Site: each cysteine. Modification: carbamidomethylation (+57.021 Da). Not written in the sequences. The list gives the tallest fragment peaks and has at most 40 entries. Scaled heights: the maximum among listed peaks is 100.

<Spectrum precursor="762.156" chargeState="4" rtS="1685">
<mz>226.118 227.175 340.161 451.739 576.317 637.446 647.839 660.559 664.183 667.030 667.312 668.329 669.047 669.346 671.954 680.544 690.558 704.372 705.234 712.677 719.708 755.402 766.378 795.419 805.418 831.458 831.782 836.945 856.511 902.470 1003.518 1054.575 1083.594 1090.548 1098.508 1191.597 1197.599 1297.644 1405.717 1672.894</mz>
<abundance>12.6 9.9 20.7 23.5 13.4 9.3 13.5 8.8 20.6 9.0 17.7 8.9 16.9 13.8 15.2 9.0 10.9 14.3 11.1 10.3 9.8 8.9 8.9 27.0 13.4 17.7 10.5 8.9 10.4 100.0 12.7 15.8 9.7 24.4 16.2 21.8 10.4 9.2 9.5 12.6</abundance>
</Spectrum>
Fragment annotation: 576.317 -> y5; 704.372 -> y6; 805.418 -> y7; 902.470 -> y8; 451.739 -> y8 2+; 1003.518 -> y9; 1090.548 -> y10; 1191.597 -> y11; 1405.717 -> y13; 1672.894 -> y16; 836.945 -> y16 2+; 1054.575 -> y20 2+; 226.118 -> int(PAG); 340.161 -> int(PAGN)
Assignment: GSAPAGNPGATGPPLKPAVTLTSTPTQGESKR 0.90
Chemical formula: C130H217N39O45
Explained intensity: 48%
Cleavages seen: 10 of 31
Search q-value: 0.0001
Protein match: Chromodomain-helicase-DNA-binding protein 8 (CHD8, Q9HCK8)
Protein positions: 255-286
Precursor neutral mass: 3044.595 Da
Order not fixed by the main ion series: G1-G12, P13-K16, P17-V19, T20-L21, G28-R32

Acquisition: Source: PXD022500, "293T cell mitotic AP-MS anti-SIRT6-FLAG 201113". Sample species: Homo sapiens. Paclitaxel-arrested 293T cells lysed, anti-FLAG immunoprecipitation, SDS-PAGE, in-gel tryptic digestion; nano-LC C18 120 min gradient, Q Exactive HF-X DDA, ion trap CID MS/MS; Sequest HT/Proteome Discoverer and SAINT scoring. Sample details: strain: HEK293T; material: cells; treatment: paclitaxel (mitotic arrest); time: mitosis; medium: DMEM with 10% fetal bovine serum; extract: anti-FLAG immunoprecipitation, in-gel digest. The peptides result from digestion with trypsin. Acquired with HCD fragmentation.